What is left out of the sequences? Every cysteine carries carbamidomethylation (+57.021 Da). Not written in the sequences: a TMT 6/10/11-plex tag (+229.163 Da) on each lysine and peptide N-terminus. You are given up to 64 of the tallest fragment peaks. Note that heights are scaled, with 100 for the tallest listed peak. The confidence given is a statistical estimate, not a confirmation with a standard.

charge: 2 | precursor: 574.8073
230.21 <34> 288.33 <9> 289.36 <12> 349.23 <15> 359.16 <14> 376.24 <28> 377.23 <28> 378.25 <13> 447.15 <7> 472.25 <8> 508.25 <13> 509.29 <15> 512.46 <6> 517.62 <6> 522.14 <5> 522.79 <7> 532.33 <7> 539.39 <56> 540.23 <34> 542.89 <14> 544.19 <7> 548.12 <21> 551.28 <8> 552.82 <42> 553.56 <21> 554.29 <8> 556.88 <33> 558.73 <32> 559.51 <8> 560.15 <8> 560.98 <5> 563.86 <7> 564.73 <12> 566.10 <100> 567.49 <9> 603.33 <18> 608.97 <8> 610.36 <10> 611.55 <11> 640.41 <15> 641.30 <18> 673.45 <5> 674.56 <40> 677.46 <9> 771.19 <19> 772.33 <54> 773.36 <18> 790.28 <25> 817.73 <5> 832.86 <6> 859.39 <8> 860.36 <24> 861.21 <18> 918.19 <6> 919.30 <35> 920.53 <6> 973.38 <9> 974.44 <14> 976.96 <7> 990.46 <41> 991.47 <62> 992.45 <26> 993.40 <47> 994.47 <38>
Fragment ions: y2 at 289.36; b1 at 359.16; b2 at 472.25; precursor-18(2+) at 566.10; b3 at 603.33; b4 at 674.56; y5 at 677.46; y6 at 790.28; b5 at 860.36; b6 at 974.44
Match: ELMAWNR (confidence 98%)
Calculated monoisotopic mass: 1147.6011 Da
Precursor mass error: -0.9 ppm
Bond coverage: 6 of 6
Protein: Small ribosomal subunit protein mS26 (Mrps26, Q80ZS3)
Location: 104-110
Organism: Mus musculus
Neutral mass: 1147.600 Da
Stretches of unproven order: none

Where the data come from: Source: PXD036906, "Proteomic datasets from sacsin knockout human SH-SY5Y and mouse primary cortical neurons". The origin of the sample is Mus musculus. The enzyme used for digestion was trypsin. Fragmentation was done with CID. Fragments were measured at unit resolution, so match them within 0.5 m/z.